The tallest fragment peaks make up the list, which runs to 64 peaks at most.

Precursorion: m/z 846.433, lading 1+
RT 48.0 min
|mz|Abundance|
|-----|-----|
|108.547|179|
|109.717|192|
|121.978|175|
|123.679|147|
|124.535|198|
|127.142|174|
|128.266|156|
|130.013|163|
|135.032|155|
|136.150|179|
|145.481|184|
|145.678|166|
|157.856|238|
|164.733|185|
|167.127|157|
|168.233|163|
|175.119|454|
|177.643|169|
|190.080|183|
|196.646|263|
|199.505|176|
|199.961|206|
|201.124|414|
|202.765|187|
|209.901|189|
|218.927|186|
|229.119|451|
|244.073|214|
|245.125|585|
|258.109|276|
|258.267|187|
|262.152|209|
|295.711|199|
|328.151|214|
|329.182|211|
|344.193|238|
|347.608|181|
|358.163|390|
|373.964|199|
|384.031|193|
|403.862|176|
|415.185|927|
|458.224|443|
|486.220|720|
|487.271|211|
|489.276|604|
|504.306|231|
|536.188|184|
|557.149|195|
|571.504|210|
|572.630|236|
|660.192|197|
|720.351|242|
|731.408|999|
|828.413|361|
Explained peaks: 731.408 -> y7 | 415.185 -> b4 | 486.220 -> b5 | 489.276 -> y5 | 175.119 -> y1 | 229.119 -> b2 | 458.224 -> a5 | 201.124 -> a2 | 358.163 -> b3 | 828.413 -> prec-H2O | 258.109 -> internal EGA | 262.152 -> y2
Suggested sequence: DLEGAVSR (confidence 0.95) or DLEQVSR (confidence 0.05)
The fragments do not clearly separate these candidates.
Elemental formula: C34H59N11O14
Backbone bonds with an ion: 7 of 7
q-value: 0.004
Protein: Pinin (PNN, Q9H307)
Position in protein: 78-85
Precursor neutral mass: 845.426 Da
Residues the ladder does not order: none

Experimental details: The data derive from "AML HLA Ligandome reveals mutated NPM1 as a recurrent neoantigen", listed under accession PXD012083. The sample analysed here came from Homo sapiens. Sample details: material: peripheral blood mononuclear cells; clinical group: acute myeloid leukemia; extract: HLA-bound peptides (immunoprecipitation). Enzyme: none (no digestion step). The peptide ions were fragmented by HCD.